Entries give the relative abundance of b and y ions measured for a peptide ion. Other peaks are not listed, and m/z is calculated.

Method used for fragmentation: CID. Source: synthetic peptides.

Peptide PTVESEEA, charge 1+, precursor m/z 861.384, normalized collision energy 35
298.176 3 b3
427.219 35 b4
514.251 11 b5
564.215 7 y5
643.293 43 b6
663.283 8 y6
764.331 2 y7
772.336 100 b7

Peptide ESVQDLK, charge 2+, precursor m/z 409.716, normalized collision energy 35
147.113 19 y1
252.145 12 y4++
260.197 27 y2
301.679 12 y5++
375.224 100 y3
503.282 46 y4
559.236 12 b5
602.351 4 y5

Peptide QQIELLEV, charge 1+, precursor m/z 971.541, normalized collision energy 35
370.208 3 b3
473.297 1 y4
499.251 6 b4
602.340 3 y5
612.335 19 b5
715.424 4 y6
725.419 48 b6
854.462 100 b7

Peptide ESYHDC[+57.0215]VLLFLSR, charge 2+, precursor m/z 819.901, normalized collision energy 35
262.151 8 y2
375.235 25 y3
504.289 3 y8++
517.204 11 b4
522.303 65 y4
630.332 60 y10++
632.231 17 b5
632.787 6 b10++
635.388 50 y5
689.329 1 b11++
711.864 43 y11++
748.472 58 y6
755.380 31 y12++
792.262 11 b6
847.540 24 y7
891.330 14 b7
1004.414 19 b8
1007.571 64 y8
1117.498 19 b9
1122.598 100 y9
1259.656 12 y10
1264.567 12 b10
1377.651 6 b11
1464.683 1 b12

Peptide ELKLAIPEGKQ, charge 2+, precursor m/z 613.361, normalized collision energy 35
332.193 9 y3
371.229 2 b3
447.768 2 b8++
461.235 2 y4
476.279 1 b9++
484.313 14 b4
492.298 15 y9++
540.327 21 b10++
548.840 13 y10++
555.350 10 b5
558.288 100 y5
668.434 27 b6
671.372 16 y6
742.409 17 y7
855.493 16 y8
894.529 42 b8
951.551 3 b9
983.588 3 y9
1079.646 16 b10

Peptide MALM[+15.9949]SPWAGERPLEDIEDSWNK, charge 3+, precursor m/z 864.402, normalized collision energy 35
316.169 4 b3
447.235 2 y3
463.204 5 b4
534.267 7 y4
550.236 4 b5
568.249 1 y9++
623.789 3 b11++
624.791 2 y10++
647.289 2 b6
649.294 3 y5
672.315 2 b12++
673.317 4 y11++
728.857 4 b13++
751.368 15 y12++
778.337 6 y6
793.379 5 b14++
815.889 6 y13++
833.368 13 b7
844.400 27 y14++
879.918 9 y15++
891.421 6 y7
904.406 5 b8
907.434 3 b16++
961.427 2 b9
971.956 2 b17++
972.958 6 y16++
1006.448 3 y8
1021.484 52 y17++
1029.469 8 b18++
1065.000 100 y18++
1072.985 2 b19++
1090.470 4 b10
1135.490 2 y9
1138.518 58 y19++
1166.025 3 b20++
1195.060 29 y20++
1223.046 3 b21++
1230.579 14 y21++
1246.571 3 b11
1345.627 4 y11

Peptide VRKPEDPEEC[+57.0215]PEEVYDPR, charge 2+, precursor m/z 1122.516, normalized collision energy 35
610.367 2 b5
649.330 1 y5
725.394 82 b6
778.373 2 y6
847.888 1 b14++
951.489 3 b8
986.933 1 b16++
1080.532 5 b9
1164.499 3 y9
1293.542 3 y10
1466.658 3 b12
1519.637 60 y12
1595.701 2 b13
1634.664 1 y13
1972.859 100 b16

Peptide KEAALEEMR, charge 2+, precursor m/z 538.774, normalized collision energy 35
175.119 6 y1
258.145 6 b2
306.159 46 y2
329.182 6 b3
339.168 2 y5++
400.219 5 b4
435.202 14 y3
474.726 2 y8++
513.303 8 b5
564.245 21 y4
642.346 5 b6
677.329 26 y5
748.366 25 y6
771.388 34 b7
819.403 78 y7
902.429 7 b8
948.445 100 y8

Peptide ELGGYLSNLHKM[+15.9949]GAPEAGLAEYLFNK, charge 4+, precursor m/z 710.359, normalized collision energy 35
243.134 3 b2
261.156 10 y2
342.689 5 y5++
407.211 7 y6++
408.224 47 y3
442.729 24 y7++
453.896 3 b12+++
496.582 3 b14+++
499.271 7 y8++
520.240 7 b5
521.308 45 y4
527.782 7 y9++
542.775 3 b10++
563.301 9 y10++
571.947 3 b16+++
585.631 2 y16+++
595.626 10 b17+++
614.633 5 b18+++
627.822 7 y11++
631.317 10 y17+++
633.324 10 b6
652.328 22 b19+++
669.012 10 y18+++
676.348 78 y12++
680.340 12 b12++
684.372 86 y5
719.021 12 b21+++
720.356 3 b7
736.037 7 y20+++
740.378 5 y14++
773.732 62 y21+++
792.896 7 b15++
811.070 12 b23+++
813.414 100 y6
828.086 14 y22+++
834.399 5 b8
847.093 9 y23+++
857.417 19 b16++
860.093 34 b24+++
866.100 72 y24+++
884.451 91 y7
892.935 29 b17++
898.107 21 b25+++
903.795 17 y25+++
921.446 47 b18++
946.472 2 y17++
947.483 10 b9
977.988 53 b19++
997.535 5 y8
1003.014 2 y18++
1013.507 19 b20++
1054.557 3 y9
1078.028 28 b21++
1159.560 22 b22++
1216.102 9 b23++

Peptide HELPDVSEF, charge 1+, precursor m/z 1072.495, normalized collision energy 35
380.193 10 b3
481.229 2 y4
592.273 21 b5
596.256 2 y5
691.341 52 b6
693.309 100 y6
778.373 13 b7
806.393 66 y7
907.416 48 b8
935.436 4 y8

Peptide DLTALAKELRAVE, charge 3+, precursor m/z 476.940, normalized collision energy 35
148.060 1 y1
229.118 8 b2
330.166 2 b3
401.203 1 b4
421.735 2 b8++
458.267 4 y8++
514.809 5 y9++
550.327 18 y10++
587.351 2 y5
591.846 3 b11++
600.851 100 y11++
641.380 7 b12++
716.394 2 y6

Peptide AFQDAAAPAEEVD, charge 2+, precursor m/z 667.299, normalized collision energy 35
233.113 2 y2
347.171 2 b3
362.156 1 y3
462.198 3 b4
491.198 2 y4
533.235 15 b5
562.235 2 y5
604.273 85 b6
659.288 73 y6
675.310 17 b7
730.325 100 y7
772.362 1 b8
801.362 20 y8
843.400 3 b9
872.400 3 y9
972.442 3 b10
987.427 3 y10
1101.485 9 b11